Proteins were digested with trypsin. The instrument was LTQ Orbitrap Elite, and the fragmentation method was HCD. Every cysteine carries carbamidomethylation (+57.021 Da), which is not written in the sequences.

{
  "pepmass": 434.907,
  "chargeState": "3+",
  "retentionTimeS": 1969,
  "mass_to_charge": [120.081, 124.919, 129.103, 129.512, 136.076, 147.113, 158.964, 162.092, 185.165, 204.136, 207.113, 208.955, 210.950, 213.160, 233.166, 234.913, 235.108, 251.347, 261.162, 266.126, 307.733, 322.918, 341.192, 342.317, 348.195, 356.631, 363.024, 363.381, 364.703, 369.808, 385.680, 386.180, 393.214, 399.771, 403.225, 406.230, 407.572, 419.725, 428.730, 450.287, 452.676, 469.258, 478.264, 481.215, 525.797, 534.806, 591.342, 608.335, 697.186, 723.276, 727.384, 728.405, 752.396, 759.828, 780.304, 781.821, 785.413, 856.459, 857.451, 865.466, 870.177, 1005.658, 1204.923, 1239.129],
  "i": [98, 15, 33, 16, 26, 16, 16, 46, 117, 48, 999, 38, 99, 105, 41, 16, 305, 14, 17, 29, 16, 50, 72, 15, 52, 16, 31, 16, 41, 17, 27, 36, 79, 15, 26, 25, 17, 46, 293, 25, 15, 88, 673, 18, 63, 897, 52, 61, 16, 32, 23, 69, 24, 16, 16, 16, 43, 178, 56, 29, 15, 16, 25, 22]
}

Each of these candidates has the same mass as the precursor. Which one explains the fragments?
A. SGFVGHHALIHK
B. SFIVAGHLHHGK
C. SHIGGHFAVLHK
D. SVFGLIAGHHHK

Choice B (SFIVAGHLHHGK). A count of matched b and y ions gives 2 for A, 15 for B, 2 for C and 2 for D.

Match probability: 99%
Fragment assignments:
120.081 imm. F
129.103 y1-H2O
147.113 y1
185.165 IV-CO internal
204.136 y2
207.113 a2
213.160 IV internal
233.166 FI-CO internal
235.108 b2
261.162 FI internal
266.126 AGH internal
341.192 y3
348.195 b3
364.703 y6^2
393.214 y7^2
428.730 y8^2
478.264 y9^2
534.806 y10^2
591.342 y5
608.335 y11^2
728.405 y6
785.413 y7
856.459 y8